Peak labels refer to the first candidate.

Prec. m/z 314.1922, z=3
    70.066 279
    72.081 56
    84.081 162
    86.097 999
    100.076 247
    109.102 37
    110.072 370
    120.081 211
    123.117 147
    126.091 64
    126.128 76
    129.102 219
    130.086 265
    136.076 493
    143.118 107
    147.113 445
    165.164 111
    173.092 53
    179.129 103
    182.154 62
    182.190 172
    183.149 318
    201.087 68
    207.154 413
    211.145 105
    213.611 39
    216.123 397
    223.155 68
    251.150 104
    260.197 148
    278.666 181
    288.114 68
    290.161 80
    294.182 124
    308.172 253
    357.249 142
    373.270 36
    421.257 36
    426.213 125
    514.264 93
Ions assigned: 147.113 (y1+) | 260.197 (y2+) | 357.249 (y3+) | 179.129 (y3++) | 308.172 (b3+) | 421.257 (b4+) | 129.102 (y1-H2O+) | 130.086 (y1-NH3+) | 290.161 (b3-H2O+) | 143.118 (a2+) | 183.149 (int(PI-CO)) | 211.145 (int(PI)) | 223.155 (int(LH-CO)) | 251.150 (int(LH)) | 70.066 (P immonium) | 84.081 (K-NH3 immonium) | 86.097 (L/I immonium) | 110.072 (H immonium) | 136.076 (Y immonium)
Top hit: GLHIYPIK
Posterior probability: 99%
Other contenders: -
Mods: none | Elemental formula: C46H73N11O10 | Intensity explained: 63% | Cleavages seen: 5 of 7 | Source protein: MOSC domain-containing protein (CELE_F53E10.1, P91321) | Order not fixed by the main ion series: G1-H3

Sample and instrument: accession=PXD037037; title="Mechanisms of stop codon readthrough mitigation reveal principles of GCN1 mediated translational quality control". Organisms in this study: Caenorhabditis elegans and Homo sapiens. Cleaved with trypsin. The peptide ions were fragmented by HCD; the mass spectrometer was Q Exactive HF.